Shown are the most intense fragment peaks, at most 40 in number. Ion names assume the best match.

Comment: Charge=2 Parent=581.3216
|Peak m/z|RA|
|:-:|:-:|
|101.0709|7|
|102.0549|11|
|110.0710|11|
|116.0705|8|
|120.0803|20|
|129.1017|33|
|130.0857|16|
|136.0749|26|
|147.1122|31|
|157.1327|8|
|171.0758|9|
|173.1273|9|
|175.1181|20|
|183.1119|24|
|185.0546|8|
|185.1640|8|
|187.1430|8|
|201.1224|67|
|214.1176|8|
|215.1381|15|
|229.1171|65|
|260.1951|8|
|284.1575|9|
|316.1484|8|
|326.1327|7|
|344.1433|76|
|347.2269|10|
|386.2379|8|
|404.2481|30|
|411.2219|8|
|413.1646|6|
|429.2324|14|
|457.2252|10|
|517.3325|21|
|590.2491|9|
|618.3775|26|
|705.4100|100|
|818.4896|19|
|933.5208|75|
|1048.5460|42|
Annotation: {"y1 +K": 147.1122, "y2 +L": 260.1951, "y3 +S": 347.2269, "y4 +G": 404.2481, "y5 +I": 517.3325, "y6 +T": 618.3775, "y7 +S": 705.4100, "y8 +L": 818.4896, "y9 +D": 933.5208, "y10 +D": 1048.5460, "b2 +LD": 229.1171, "b3 +D": 344.1433, "b4 +L": 457.2252, "y1-H2O": 129.1017, "y1-NH3": 130.0857, "y4-H2O": 386.2379, "b3-H2O": 326.1327, "a2": 201.1224, "a3": 316.1484, "a4": 429.2324, "int. TI-CO": 187.1430, "int. TI": 215.1381}
Match: LDDLSTIGSLK
Chance of being right: 99%
Could also be: -
Chemical formula: C50H88N12O19 | Intensity explained: 77% | Bonds covered: 10 of 10 | Protein's organism: Brugia malayi | Residues whose order the peaks leave open: none

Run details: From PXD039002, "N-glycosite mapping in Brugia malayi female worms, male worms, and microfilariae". The sample under study is from Brugia malayi. The digest was prepared with trypsin. MS/MS acquired on Q Exactive.